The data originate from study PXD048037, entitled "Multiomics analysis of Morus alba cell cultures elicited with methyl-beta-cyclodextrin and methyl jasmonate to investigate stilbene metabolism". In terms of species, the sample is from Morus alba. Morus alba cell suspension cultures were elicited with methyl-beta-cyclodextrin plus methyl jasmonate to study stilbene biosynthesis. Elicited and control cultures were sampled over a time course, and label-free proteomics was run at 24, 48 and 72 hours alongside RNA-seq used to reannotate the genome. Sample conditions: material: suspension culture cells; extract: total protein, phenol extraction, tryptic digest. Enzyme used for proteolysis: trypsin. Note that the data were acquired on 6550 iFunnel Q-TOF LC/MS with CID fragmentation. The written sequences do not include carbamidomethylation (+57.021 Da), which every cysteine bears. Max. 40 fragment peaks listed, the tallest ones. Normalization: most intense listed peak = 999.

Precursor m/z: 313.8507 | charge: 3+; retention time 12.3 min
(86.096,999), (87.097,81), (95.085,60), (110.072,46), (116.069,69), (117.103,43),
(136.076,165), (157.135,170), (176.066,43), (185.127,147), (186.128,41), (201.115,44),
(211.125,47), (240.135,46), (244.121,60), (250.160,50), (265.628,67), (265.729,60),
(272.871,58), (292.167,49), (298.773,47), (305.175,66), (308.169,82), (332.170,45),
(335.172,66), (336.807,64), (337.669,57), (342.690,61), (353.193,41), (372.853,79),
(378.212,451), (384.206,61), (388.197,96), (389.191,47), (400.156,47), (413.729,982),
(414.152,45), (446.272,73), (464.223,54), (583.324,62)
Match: LAATHGTLR - 99%
Modifications: none
Formula: C40H70N14O12
Calculated mass: 938.5298 Da
Explained intensity: 65%
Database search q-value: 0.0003
Precursor neutral mass: 938.530 Da
Peak identities:
mz,ion
86.10,Imm-L/I
110.07,Imm-H
157.14,a2
185.13,b2
186.13,b2 M+1
292.17,y5++
308.17,prec-NH3+++
342.69,y6++
378.21,y7++
413.73,y8++
446.27,y4
583.32,y5